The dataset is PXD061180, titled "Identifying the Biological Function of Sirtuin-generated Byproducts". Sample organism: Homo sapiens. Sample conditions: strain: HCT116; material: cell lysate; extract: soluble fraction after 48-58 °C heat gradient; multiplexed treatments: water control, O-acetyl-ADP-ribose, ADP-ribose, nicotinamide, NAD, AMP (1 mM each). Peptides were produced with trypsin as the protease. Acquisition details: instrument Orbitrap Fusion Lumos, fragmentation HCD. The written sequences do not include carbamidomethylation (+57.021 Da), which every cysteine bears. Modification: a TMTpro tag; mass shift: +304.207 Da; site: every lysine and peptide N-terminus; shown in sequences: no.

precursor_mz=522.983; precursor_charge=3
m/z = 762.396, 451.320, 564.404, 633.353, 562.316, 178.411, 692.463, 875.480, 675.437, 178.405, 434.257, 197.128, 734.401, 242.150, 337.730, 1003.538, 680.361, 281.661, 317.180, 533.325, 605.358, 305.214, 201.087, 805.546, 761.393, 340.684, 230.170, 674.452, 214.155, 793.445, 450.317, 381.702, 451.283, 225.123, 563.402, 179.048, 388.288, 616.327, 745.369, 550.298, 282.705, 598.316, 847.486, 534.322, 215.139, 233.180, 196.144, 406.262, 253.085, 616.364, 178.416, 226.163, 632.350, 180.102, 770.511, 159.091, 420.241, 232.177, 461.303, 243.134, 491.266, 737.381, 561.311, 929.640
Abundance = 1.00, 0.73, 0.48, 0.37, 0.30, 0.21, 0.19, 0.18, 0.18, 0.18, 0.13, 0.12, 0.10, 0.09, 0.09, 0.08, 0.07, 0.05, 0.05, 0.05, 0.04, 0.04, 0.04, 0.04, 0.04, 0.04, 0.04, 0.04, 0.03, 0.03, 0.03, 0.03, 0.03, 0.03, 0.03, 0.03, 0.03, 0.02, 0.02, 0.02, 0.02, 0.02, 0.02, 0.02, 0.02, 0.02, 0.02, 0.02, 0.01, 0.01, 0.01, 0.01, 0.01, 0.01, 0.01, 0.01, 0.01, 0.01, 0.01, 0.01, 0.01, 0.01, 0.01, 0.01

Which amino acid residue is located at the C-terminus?
Lysine (K).

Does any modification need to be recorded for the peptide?
No, none.

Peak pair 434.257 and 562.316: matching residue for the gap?
The residue matching the gap of 128.059 is glutamine (Q), residue mass 128.059.

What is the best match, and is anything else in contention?
#1 EQAEIQIK	99%

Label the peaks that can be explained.
y1 at 451.320, y1++ at 226.163, y2 at 564.404, y2++ at 282.705, y3 at 692.463, y4 at 805.546, b1 at 434.257, b2 at 562.316, b3 at 633.353, b4 at 762.396, b5 at 875.480, b6 at 1003.538, y3-H2O at 674.452, y3-NH3 at 675.437, b3-NH3 at 616.327, b4-NH3 at 745.369, a1 at 406.262, a2 at 534.322, a3 at 605.358, a4 at 734.401, a5 at 847.486, AE internal at 201.087, IQ-CO internal at 214.155, EI-CO internal at 215.139, EI-H2O internal at 225.123, IQ internal at 242.150, EI internal at 243.134, tag ion at 305.214

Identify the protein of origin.
Centromere protein F (CENPF, P49454), residues 2244 to 2251.

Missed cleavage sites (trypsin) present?
Zero missed sites.